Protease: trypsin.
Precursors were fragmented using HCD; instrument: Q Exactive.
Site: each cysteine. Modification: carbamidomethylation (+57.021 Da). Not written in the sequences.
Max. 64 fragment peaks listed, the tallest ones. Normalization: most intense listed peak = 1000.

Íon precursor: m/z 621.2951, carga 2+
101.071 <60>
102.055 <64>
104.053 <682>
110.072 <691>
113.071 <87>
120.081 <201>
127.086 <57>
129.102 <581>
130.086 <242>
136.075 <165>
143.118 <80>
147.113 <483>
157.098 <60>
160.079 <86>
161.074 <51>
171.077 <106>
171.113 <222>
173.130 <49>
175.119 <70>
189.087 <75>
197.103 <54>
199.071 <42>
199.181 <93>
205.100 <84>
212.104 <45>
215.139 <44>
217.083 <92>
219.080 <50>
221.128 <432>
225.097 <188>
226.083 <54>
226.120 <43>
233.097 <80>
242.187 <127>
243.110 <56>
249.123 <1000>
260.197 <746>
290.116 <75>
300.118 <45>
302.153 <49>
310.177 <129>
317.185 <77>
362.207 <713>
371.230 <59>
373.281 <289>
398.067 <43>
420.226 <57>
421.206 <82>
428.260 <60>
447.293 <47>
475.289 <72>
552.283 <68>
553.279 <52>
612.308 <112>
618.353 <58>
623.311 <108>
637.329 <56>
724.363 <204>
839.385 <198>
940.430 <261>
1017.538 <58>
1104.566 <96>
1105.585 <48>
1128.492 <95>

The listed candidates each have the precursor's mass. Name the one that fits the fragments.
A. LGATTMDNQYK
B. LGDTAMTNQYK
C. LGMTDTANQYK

The answer is LGMTDTANQYK, option C.

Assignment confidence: 99%
Marked peaks:
m/z 101.071: imm Q
m/z 104.053: imm M
m/z 129.102: y1-H2O+
m/z 130.086: y1-NH3+
m/z 136.075: imm Y
m/z 143.118: a2+
m/z 147.113: y1+
m/z 171.113: b2+
m/z 290.116: int(GMT)
m/z 302.153: b3+
m/z 310.177: y2+
m/z 420.226: y3-H2O+
m/z 421.206: y3-NH3+
m/z 552.283: y4+
m/z 623.311: y5+
m/z 724.363: y6+
m/z 839.385: y7+
m/z 940.430: y8+
m/z 1128.492: y10+